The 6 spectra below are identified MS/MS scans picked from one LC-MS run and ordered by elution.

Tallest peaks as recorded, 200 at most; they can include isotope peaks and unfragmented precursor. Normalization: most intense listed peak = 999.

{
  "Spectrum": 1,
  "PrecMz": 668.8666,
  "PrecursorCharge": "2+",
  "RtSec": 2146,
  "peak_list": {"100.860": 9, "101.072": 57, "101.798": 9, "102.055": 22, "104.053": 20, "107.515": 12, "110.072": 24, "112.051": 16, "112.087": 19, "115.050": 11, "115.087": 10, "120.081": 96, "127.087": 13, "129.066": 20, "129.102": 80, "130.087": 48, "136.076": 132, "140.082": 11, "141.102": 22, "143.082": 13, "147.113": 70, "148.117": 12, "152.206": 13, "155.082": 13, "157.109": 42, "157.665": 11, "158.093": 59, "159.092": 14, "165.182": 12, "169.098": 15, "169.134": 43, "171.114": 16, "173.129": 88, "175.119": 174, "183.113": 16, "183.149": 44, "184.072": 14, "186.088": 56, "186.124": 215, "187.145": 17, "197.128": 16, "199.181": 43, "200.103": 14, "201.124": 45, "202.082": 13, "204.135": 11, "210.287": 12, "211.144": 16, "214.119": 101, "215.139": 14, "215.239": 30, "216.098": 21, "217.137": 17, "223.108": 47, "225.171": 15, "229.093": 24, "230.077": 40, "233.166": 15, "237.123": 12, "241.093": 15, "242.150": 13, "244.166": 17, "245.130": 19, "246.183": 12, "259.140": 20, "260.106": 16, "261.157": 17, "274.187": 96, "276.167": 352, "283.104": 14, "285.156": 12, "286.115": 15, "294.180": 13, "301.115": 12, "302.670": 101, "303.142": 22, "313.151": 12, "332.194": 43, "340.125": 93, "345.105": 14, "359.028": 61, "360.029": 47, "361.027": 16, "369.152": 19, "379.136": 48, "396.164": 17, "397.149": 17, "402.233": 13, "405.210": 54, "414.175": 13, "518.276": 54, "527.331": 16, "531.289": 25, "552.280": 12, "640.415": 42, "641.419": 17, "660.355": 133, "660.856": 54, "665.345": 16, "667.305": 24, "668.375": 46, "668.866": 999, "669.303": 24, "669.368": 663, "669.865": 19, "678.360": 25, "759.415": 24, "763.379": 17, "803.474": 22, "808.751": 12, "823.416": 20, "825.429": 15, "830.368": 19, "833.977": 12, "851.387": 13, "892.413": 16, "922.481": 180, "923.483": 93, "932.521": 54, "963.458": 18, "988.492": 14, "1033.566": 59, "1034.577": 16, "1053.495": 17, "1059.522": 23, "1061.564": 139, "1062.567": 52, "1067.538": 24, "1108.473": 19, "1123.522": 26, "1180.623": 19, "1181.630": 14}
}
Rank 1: RISGLIYEETR 95%
Calculated mass: 1335.7147 Da; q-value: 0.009; Precursor neutral mass: 1335.719 Da; Order not shown by the fragments: S3-L5
Peak assignments: 102.055 -> Imm-E, 112.087 -> Imm-R-NH3, 136.076 -> Imm-Y, 157.109 -> y1-H2O, 158.093 -> y1-NH3, 175.119 -> y1, 259.140 -> y2-NH3, 276.167 -> y2, 405.210 -> y3, 527.331 -> b5, 531.289 -> b9²⁺, 640.415 -> b6, 641.419 -> b6+i, 660.355 -> prec-NH3²⁺, 660.856 -> prec-NH3²⁺+i, 668.866 -> prec²⁺, 669.368 -> prec²⁺+i, 669.865 -> prec²⁺+2i, 803.474 -> b7, 932.521 -> b8, 1033.566 -> a9, 1034.577 -> a9+i, 1061.564 -> b9, 1062.567 -> b9+i, 1067.538 -> y9, 1180.623 -> y10, 1181.630 -> y10+i

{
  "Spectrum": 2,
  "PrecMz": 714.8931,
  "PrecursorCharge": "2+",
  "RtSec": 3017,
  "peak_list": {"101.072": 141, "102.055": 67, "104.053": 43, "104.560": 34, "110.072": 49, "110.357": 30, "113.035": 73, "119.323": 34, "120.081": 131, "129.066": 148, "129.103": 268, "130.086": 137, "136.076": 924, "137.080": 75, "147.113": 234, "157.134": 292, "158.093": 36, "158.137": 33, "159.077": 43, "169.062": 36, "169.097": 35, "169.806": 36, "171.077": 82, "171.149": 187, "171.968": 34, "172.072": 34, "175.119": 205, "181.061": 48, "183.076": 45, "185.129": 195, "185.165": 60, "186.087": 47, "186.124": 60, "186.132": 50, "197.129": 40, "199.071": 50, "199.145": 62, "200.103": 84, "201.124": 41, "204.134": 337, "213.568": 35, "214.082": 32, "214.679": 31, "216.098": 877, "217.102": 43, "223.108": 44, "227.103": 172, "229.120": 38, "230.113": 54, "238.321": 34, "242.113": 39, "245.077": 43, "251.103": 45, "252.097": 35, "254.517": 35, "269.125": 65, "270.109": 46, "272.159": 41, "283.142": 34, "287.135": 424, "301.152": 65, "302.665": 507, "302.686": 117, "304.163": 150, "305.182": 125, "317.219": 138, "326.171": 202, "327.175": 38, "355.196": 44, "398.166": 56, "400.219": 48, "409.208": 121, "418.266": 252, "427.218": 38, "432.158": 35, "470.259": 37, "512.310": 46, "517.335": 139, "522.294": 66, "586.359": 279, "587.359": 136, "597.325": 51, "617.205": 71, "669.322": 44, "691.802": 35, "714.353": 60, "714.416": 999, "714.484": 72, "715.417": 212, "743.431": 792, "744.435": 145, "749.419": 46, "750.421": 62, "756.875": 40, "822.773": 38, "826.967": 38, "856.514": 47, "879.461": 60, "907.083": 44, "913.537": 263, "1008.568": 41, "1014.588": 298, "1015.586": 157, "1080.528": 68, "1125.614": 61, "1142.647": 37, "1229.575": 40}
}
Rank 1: TNAQTGLPEVTIGK 99%
Calculated mass: 1427.7620 Da; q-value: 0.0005; Precursor neutral mass: 1427.772 Da; Order not shown by the fragments: T1-N2, P8-E9
Peak assignments: 101.072 -> Imm-Q, 102.055 -> Imm-E, 129.103 -> y1-H2O, 130.086 -> y1-NH3, 147.113 -> y1, 186.124 -> y2-H2O, 199.071 -> b2-NH3, 204.134 -> y2, 216.098 -> b2, 217.102 -> b2+i, 269.125 -> b3-H2O, 270.109 -> b3-NH3, 272.159 -> int TGL, 283.142 -> int AQT-H2O, 287.135 -> b3, 301.152 -> int AQT, 317.219 -> y3, 326.171 -> int PEV, 327.175 -> int PEV+i, 398.166 -> b4-NH3, 400.219 -> int QTGL, 418.266 -> y4, 427.218 -> int PEVT, 517.335 -> y5, 597.325 -> int PEVTIG, 669.322 -> b7-NH3, 743.431 -> y7, 744.435 -> y7+i, 856.514 -> y8, 913.537 -> y9, 1014.588 -> y10, 1015.586 -> y10+i, 1125.614 -> y11-NH3, 1142.647 -> y11

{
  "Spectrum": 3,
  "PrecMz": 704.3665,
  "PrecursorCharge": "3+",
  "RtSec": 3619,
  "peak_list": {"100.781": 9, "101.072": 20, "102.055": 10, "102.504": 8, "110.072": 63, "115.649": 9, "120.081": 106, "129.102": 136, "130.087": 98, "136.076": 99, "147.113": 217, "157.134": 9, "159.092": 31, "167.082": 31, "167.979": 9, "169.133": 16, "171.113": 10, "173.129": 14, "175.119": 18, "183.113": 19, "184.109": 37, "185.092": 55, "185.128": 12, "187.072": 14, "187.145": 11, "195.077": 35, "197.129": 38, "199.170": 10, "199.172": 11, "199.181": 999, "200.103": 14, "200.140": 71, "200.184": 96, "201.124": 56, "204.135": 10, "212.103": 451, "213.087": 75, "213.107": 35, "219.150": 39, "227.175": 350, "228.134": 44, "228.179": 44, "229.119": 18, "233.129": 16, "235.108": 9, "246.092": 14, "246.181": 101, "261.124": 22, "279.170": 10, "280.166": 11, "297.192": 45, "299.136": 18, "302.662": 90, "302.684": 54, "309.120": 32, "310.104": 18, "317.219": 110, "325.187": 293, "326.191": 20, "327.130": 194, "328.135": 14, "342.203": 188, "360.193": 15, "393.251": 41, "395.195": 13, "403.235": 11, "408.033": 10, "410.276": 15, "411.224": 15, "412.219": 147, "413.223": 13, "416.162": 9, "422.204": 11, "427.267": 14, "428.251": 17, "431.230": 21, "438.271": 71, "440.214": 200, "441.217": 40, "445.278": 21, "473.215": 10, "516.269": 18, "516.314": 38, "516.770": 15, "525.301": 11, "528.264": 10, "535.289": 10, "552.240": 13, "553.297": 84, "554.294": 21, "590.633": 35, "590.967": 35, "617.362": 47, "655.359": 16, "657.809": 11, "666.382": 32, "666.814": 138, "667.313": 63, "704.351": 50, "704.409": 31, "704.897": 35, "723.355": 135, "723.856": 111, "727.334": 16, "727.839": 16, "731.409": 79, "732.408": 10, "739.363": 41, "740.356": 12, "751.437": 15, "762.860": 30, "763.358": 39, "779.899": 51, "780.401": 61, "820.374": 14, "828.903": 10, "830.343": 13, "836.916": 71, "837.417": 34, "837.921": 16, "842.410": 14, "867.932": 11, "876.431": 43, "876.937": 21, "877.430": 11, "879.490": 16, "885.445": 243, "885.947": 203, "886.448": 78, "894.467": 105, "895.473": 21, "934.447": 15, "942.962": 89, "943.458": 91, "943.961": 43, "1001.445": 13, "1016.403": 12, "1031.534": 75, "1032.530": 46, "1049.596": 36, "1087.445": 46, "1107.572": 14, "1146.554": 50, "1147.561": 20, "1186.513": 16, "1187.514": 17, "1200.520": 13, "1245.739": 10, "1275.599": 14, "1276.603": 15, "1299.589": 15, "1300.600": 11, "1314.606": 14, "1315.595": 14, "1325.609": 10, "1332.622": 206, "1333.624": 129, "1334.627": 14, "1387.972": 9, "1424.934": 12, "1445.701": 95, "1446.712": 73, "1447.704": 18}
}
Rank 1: ILDPNIIGEDHYNTAQAVK 99%
Calculated mass: 2110.0695 Da; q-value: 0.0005; Precursor neutral mass: 2110.078 Da; Order not shown by the fragments: none
Peak assignments: 101.072 -> Imm-Q, 102.055 -> Imm-E, 110.072 -> Imm-H, 129.102 -> y1-H2O, 130.087 -> y1-NH3, 136.076 -> Imm-Y, 147.113 -> y1, 171.113 -> int IG, 184.109 -> int PN-CO, 185.092 -> int DP-CO, 187.072 -> int GE, 199.181 -> a2, 200.103 -> int AQ, 200.140 -> int NI-CO, 200.184 -> a2+i, 201.124 -> int LD-CO, 212.103 -> int PN, 213.087 -> int DP, 213.107 -> int PN+i, 227.175 -> b2, 228.134 -> int NI, 228.179 -> b2+i, 229.119 -> int LD, 246.181 -> y2, 317.219 -> y3, 325.187 -> int PNI, 326.191 -> int PNI+i, 327.130 -> int DPN, 328.135 -> int DPN+i, 342.203 -> b3, 427.267 -> y4-H2O, 428.251 -> y4-NH3, 438.271 -> int PNII, 440.214 -> int LDPN, 441.217 -> int LDPN+i, 445.278 -> y4, 516.269 -> y9²⁺, 516.314 -> y5, 516.770 -> y9²⁺+i, 525.301 -> a5, 535.289 -> b5-H2O, 553.297 -> b5, 590.633 -> y16³⁺, 590.967 -> y16³⁺+i, 617.362 -> y6, 657.809 -> y12-H2O²⁺, 666.382 -> b6, 666.814 -> y12²⁺, 667.313 -> y12²⁺+i, 723.355 -> y13²⁺, 723.856 -> y13²⁺+i, 731.409 -> y7, 732.408 -> y7+i, 779.899 -> y14²⁺, 780.401 -> y14²⁺+i, 836.916 -> y15²⁺, 837.417 -> y15²⁺+i, 837.921 -> y15²⁺+2i, 885.445 -> y16²⁺, 885.947 -> y16²⁺+i, 886.448 -> y16²⁺+2i, 894.467 -> y8, 895.473 -> y8+i, 934.447 -> y17-NH3²⁺, 942.962 -> y17²⁺, 943.458 -> y17²⁺+i, 943.961 -> y17²⁺+2i, 1031.534 -> y9, 1032.530 -> y9+i, 1146.554 -> y10, 1147.561 -> y10+i, 1275.599 -> y11, 1276.603 -> y11+i, 1314.606 -> y12-H2O, 1315.595 -> y12-NH3, 1332.622 -> y12, 1333.624 -> y12+i, 1334.627 -> y12+2i, 1445.701 -> y13, 1446.712 -> y13+i, 1447.704 -> y13+2i

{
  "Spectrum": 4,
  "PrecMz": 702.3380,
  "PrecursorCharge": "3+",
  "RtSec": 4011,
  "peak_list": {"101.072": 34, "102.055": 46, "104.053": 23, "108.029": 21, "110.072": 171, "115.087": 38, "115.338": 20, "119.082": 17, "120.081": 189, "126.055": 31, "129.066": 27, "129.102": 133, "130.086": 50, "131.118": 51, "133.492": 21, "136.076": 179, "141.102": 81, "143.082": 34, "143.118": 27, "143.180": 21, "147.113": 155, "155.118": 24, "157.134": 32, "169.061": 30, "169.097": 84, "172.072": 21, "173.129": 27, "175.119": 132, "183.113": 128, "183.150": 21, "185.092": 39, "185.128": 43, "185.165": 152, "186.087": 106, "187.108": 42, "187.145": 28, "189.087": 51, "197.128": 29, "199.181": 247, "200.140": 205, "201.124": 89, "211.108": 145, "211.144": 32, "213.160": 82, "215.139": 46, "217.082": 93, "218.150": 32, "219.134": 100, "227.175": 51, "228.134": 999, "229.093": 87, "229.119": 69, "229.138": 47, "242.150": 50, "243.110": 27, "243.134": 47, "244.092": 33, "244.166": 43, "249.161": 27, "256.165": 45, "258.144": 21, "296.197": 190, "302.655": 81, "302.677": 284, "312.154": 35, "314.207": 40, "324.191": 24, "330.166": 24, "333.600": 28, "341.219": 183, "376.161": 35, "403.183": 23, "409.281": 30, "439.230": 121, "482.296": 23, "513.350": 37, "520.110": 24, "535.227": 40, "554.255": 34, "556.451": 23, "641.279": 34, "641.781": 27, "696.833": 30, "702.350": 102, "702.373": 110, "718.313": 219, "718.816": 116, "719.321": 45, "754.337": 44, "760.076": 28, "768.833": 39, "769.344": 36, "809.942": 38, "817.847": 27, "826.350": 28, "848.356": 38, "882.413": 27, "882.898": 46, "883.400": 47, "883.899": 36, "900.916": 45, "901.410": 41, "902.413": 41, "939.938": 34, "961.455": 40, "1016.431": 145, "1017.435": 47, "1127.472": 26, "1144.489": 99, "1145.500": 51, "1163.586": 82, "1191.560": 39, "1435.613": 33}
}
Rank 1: INILDTPGHQDFAEDTYR 99%
Calculated mass: 2103.9861 Da; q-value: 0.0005; Precursor neutral mass: 2103.992 Da; Order not shown by the fragments: I1-N2, P7-G8, D11-F12, A13-E14, T16-Y17
Peak assignments: 101.072 -> Imm-Q, 102.055 -> Imm-E, 110.072 -> Imm-H, 120.081 -> Imm-F, 136.076 -> Imm-Y, 175.119 -> y1, 189.087 -> int DT-CO, 199.181 -> int IL-CO, 200.140 -> a2, 201.124 -> int LD-CO, 211.108 -> b2-NH3, 217.082 -> int DT, 227.175 -> int IL, 228.134 -> b2, 229.119 -> int LD, 229.138 -> b2+i, 244.092 -> int QD, 312.154 -> int LDT-H2O, 324.191 -> b3-NH3, 330.166 -> int LDT, 341.219 -> b3, 439.230 -> y3, 535.227 -> int PGHQD, 554.255 -> y4, 641.279 -> y10²⁺, 641.781 -> y10²⁺+i, 718.313 -> y12²⁺, 718.816 -> y12²⁺+i, 719.321 -> y12²⁺+2i, 754.337 -> y6, 768.833 -> y13²⁺, 817.847 -> y14-NH3²⁺, 826.350 -> y14²⁺, 882.898 -> y15²⁺, 883.400 -> y15²⁺+i, 883.899 -> y15²⁺+2i, 1016.431 -> y8, 1017.435 -> y8+i, 1127.472 -> y9-NH3, 1144.489 -> y9, 1145.500 -> y9+i, 1435.613 -> y12

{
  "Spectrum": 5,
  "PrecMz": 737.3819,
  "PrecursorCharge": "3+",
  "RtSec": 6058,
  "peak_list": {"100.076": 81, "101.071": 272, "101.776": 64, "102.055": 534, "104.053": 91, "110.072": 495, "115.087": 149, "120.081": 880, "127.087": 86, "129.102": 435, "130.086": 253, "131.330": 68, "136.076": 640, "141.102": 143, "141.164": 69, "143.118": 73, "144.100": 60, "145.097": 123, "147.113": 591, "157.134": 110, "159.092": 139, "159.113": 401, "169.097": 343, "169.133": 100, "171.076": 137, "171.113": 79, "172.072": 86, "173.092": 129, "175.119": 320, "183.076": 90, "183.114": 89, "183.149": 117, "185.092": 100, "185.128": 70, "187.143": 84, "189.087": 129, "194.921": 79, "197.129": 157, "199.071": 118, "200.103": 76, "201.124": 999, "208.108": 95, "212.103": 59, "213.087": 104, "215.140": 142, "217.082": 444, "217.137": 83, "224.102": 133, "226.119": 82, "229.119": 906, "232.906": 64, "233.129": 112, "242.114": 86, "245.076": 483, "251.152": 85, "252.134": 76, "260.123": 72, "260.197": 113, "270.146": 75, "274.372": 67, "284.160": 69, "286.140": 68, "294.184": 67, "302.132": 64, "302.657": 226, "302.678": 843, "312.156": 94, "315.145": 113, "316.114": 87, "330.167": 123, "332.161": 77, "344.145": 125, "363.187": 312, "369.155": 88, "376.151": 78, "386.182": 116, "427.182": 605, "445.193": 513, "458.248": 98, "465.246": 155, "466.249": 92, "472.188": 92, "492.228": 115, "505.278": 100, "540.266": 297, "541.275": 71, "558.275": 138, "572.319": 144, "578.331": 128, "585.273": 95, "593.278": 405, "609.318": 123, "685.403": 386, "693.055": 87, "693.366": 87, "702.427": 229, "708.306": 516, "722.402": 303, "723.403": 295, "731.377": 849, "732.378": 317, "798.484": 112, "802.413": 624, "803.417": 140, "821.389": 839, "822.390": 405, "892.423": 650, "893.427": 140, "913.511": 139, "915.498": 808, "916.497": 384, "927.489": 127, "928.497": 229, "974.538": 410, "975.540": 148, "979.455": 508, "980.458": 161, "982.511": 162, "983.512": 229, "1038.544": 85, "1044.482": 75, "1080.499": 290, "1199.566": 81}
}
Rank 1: QPHILLLDEATSALDTESEK 99%
Calculated mass: 2209.1114 Da; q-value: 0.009; Precursor neutral mass: 2209.124 Da; Order not shown by the fragments: Q1-P2, H3-L6, L7-A10, S18-E19
Peak assignments: 101.071 -> a1, 102.055 -> Imm-E, 110.072 -> Imm-H, 129.102 -> y1-H2O, 130.086 -> y1-NH3, 147.113 -> y1, 173.092 -> y3-H2O²⁺, 208.108 -> b2-H2O, 226.119 -> b2, 242.114 -> int ATS-H2O, 260.123 -> int ATS, 302.132 -> int EAT, 312.156 -> int LDT-H2O, 316.114 -> int DEA, 330.167 -> int LDT, 363.187 -> y3, 458.248 -> b4-H2O, 492.228 -> y4, 572.319 -> b5-NH3, 593.278 -> y5, 685.403 -> b6-NH3, 702.427 -> b6, 708.306 -> y6, 731.377 -> prec-H2O³⁺, 798.484 -> b7-NH3, 821.389 -> y7, 822.390 -> y7+i, 892.423 -> y8, 893.427 -> y8+i, 913.511 -> b8-NH3, 979.455 -> y9, 980.458 -> y9+i, 1080.499 -> y10

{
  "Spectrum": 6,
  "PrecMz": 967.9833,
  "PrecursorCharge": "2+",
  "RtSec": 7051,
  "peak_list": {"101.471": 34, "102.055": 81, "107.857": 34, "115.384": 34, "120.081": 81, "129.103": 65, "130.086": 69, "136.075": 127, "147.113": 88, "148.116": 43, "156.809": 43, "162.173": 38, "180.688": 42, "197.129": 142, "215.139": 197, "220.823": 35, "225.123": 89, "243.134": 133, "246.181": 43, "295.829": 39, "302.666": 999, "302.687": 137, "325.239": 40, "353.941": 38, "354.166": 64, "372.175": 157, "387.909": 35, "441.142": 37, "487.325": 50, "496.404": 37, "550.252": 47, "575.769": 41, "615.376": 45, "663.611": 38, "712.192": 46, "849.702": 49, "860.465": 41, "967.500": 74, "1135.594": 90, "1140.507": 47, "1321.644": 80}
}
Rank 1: EIELEDAFQNMGAQLVK 99%
Calculated mass: 1933.9455 Da; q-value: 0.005; Precursor neutral mass: 1933.952 Da; Order not shown by the fragments: E1-I2, L4-A7, F8-Q9, N10-M11, G12-A13, Q14-L15
Peak assignments: 102.055 -> a1, 120.081 -> Imm-F, 129.103 -> y1-H2O, 130.086 -> y1-NH3, 147.113 -> y1, 215.139 -> a2, 225.123 -> b2-H2O, 243.134 -> b2, 246.181 -> y2, 354.166 -> b3-H2O, 372.175 -> b3, 487.325 -> y4, 615.376 -> y6, 860.465 -> y8, 1135.594 -> y10

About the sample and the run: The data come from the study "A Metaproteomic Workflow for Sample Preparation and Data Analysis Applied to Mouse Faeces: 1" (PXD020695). Sample conditions: organism: mouse gut metagenome; material: faeces. The proteins had been digested by trypsin. The peptide ions were fragmented by HCD; the mass spectrometer was Q Exactive HF.